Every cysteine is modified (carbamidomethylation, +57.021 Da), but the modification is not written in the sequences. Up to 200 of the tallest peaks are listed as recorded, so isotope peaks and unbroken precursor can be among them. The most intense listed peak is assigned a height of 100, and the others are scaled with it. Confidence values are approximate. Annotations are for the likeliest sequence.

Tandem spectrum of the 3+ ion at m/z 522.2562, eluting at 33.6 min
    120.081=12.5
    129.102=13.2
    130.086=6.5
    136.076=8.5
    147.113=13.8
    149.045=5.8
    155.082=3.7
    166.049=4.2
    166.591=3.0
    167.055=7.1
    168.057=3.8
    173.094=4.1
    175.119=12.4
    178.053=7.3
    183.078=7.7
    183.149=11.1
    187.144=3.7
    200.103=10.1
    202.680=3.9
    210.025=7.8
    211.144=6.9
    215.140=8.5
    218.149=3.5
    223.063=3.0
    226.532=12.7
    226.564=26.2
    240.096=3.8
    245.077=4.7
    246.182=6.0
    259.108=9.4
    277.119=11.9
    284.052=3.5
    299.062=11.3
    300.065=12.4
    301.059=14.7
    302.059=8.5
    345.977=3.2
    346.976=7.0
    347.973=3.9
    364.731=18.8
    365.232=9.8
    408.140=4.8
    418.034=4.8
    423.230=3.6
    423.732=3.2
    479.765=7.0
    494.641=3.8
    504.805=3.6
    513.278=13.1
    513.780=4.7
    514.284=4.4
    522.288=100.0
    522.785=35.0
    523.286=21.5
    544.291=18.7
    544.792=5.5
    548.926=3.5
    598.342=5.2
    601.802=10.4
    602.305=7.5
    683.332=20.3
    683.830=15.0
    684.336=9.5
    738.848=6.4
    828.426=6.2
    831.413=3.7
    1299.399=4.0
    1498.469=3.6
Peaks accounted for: 683.332 y11++, 544.291 y9++, 683.830 y11++ M+1, 175.119 y1, 601.802 y10++, 200.103 b2, 684.336 y11++ M+2, 136.076 Imm-Y, 183.078 b2-NH3, 602.305 y10++ M+1, 479.765 y8++, 738.848 y12-NH3++, 828.426 y7-NH3, 544.792 y9++ M+1, 408.140 int(YDE), 423.230 y7++, 423.732 y7++ M+1
Call: AQYDEIGPSICRR
P(correct): 99%
Modifications: only the fixed ones
Calculated monoisotopic mass: 1563.7464 Da
Mass error: +0.3 ppm
Cleavages seen: 6 of 12
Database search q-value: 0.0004
Measured neutral mass: 1563.747 Da
Order not fixed by the main ion series: A1-Q2, G7-R12

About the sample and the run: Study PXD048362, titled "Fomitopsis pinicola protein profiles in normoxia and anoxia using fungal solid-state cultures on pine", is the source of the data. Material from Fomitopsis pinicola was analysed. Proteolysis was carried out with trypsin. Instrument used: Orbitrap Exploris 480.